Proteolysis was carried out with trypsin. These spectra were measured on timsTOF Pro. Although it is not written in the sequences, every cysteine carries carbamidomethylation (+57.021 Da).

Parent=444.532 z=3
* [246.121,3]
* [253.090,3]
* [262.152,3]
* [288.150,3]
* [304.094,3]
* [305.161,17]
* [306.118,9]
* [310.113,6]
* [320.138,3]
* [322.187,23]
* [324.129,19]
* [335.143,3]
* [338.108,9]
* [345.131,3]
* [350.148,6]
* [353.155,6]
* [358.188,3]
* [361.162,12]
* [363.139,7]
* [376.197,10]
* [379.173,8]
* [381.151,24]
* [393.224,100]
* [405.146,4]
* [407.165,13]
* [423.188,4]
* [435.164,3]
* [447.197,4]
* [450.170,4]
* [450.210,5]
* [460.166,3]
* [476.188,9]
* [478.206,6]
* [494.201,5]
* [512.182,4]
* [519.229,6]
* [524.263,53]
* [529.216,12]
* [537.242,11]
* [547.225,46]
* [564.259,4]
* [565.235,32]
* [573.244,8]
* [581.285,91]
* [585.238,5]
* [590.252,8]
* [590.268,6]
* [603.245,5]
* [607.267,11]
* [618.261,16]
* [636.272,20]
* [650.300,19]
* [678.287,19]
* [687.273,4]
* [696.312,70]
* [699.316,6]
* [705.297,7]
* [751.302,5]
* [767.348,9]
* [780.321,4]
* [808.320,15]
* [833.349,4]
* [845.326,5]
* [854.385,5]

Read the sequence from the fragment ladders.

Precursor: m/z 444.532; charge: 3+; neutral mass: 1330.574 Da.

Take water plus a proton (19.018) as the start and read the y series from the C-terminus:
y2 322.187: +303.169 = a gap (could be F + R, in either order)
y3 393.224: +71.037 = A
y4 524.263: +131.039 = M
y5 581.285: +57.022 = G
y6 696.312: +115.027 = maybe D
y7 767.348: +71.036 = A
y8 854.385: +87.037 = S
Gap from the last y ion to MH+: 477.20 = a gap, not read here

From a start of one proton (1.007), the b ions read from the N-terminal end:
b 324.129: +323.122 = a gap (could be H + W, in either order)
b 381.151: +57.022 = G
b 478.206: +97.055 = P
b 565.235: +87.029 = S
b 636.272: +71.037 = A
b 751.302: +115.030 = maybe D
b 808.320: +57.018 = G

Result: <323.122>GPSA<115.030>GMA<303.169>, incomplete where a mass is shown.

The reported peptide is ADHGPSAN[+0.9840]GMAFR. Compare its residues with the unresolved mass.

323.122 Da is ADH, whose residues add up to 323.123.
115.030 Da is N[+0.9840], whose residues add up to 115.027.
303.169 Da is FR, whose residues add up to 303.170.
Total: 1330.572 Da calculated, 1330.574 Da from the precursor.

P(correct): 99%
Identified fragments:
mz,ion
322.187,y2 +FR
393.224,y3 +A
524.263,y4 +M
581.285,y5 +G
696.312,y6 +N[+0.9840]
767.348,y7 +A
854.385,y8 +S
324.129,b3 +ADH
381.151,b4 +G
478.206,b5 +P
565.235,b6 +S
636.272,b7 +A
751.302,b8 +N[+0.9840]
808.320,b9 +G
305.161,y2-17
376.197,y3-17
564.259,y5-17
306.118,b3-18
363.139,b4-18
547.225,b6-18
618.261,b7-18
353.155,a4
450.210,a5
537.242,a6
780.321,a9
253.090,internal DH
304.094,internal N[+0.9840]GM
310.113,internal DHG
379.173,internal HGPS
407.165,internal DHGP